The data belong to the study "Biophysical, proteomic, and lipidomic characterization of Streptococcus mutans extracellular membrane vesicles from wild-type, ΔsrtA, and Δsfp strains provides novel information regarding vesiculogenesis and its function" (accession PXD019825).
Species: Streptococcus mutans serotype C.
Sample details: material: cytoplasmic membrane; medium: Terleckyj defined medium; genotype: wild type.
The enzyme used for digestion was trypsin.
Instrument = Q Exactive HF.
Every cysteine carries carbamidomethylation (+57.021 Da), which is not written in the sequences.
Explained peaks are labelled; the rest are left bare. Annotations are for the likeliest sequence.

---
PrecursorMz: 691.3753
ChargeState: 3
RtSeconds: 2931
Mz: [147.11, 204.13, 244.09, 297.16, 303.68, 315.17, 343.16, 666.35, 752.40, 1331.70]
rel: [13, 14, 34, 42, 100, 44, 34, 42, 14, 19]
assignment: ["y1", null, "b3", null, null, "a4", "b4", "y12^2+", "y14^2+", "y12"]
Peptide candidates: {"ADGVIIATPEHNHTITAALK": "fairly confident"}
Modifications: none; Precursor error: -1.0 ppm; Share of listed intensity explained: 56%; Backbone bonds with an ion: 5 of 19; From protein: NAD(P)H-dependent oxidoreductase (IGS65_002795, A0AAX1K3Y3); Protein positions: 66-85; Neutral mass: 2071.104 Da; Stretches of unproven order: A1-G3, A7-T8, P9-L19